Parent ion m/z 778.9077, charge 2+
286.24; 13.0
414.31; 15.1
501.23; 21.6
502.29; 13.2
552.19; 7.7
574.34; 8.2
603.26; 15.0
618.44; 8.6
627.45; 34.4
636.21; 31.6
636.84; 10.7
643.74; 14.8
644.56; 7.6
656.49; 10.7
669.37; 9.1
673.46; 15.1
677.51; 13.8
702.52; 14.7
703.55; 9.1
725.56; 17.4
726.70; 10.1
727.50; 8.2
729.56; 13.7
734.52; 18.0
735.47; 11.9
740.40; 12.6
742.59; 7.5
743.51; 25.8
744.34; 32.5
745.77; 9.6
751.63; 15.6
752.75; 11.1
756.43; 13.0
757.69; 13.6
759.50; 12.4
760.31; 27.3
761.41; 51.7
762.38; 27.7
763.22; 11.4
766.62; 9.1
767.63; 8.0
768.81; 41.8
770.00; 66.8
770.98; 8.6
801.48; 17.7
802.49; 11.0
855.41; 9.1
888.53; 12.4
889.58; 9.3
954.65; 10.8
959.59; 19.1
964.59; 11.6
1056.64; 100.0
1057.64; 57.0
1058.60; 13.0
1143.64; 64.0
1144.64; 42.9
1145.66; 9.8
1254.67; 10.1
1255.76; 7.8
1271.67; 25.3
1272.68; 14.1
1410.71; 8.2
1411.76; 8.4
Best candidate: VWQSPAGEVTANAVK
Confidence in the match: 0.99
Modified residues: none
Calculated mass: 1555.7995 Da
Order taken from the database: G7-E8, T10-V14
Fragment matches: 286.24 (b2+), 414.31 (b3+), 501.23 (b4+), 603.26 (y6+), 627.45 (y13-H2O++), 636.21 (y13++), 669.37 (b6+), 702.52 (y7+), 729.56 (y14++), 770.00 (precursor-H2O++), 855.41 (b8+), 888.53 (y9+), 954.65 (b9+), 959.59 (y10+), 1056.64 (y11+), 1057.64 (y11+ isotope), 1143.64 (y12+), 1144.64 (y12+ isotope), 1254.67 (y13-NH3+), 1255.76 (y13-NH3+ isotope), 1271.67 (y13+), 1272.68 (y13+ isotope), 1410.71 (b14+), 1411.76 (b14+ isotope)

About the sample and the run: The biological source of the sample is Leishmania infantum. Recorded for this sample: material: promastigote cells; genotype: parental Cas9 T7 (untagged control); treatment: anti-myc pull-down, no bait (control); extract: anti-myc immunoprecipitate, on-bead tryptic digest. Digestion: trypsin. Acquisition: CID on LTQ Orbitrap Velos. Low-resolution MS/MS; allow 0.5 m/z on fragment masses.